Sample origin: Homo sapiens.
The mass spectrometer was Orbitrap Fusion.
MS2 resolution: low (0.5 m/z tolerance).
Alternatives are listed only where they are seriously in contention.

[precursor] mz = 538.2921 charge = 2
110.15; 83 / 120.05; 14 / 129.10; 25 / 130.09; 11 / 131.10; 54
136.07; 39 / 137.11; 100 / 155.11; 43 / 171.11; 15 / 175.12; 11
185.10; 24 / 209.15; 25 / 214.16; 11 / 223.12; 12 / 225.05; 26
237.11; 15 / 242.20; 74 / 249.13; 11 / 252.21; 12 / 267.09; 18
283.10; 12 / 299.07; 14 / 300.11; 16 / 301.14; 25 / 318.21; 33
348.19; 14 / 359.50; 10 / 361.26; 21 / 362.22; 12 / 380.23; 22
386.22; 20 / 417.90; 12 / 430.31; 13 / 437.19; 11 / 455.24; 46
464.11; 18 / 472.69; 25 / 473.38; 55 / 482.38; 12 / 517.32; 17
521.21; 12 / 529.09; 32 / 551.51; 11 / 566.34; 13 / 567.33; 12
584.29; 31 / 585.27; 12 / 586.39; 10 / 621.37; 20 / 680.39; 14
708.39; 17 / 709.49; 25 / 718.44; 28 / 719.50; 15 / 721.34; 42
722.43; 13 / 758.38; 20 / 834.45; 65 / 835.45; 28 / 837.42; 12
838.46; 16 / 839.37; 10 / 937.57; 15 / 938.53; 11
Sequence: LQLHEHYK(+8) 99%
Mods: a heavy SILAC label on K8; Formula: C43[13C]6H74N12[15N]2O13; Mass error: -0.5 ppm; Matched intensity: 51%; Bond coverage: 6 of 7; From protein: Protein FAN (NSMAF, Q92636); Location: 620-627; Taxon: Homo sapiens; Observed mass: 1074.570 Da
Ion assignments: 110.15 is imm. H, 136.07 is imm. Y, 137.11 is y1-H2O, 155.11 is y1, 214.16 is a2, 225.05 is b2-NH3, 242.20 is b2, 301.14 is y2-NH3, 318.21 is y2, 361.26 is y5++, 417.90 is y6++, 455.24 is y3, 529.09 is parent-H2O++, 584.29 is y4, 585.27 is y4 M+1, 621.37 is b5, 721.34 is y5, 722.43 is y5 M+1, 758.38 is b6, 834.45 is y6, 835.45 is y6 M+1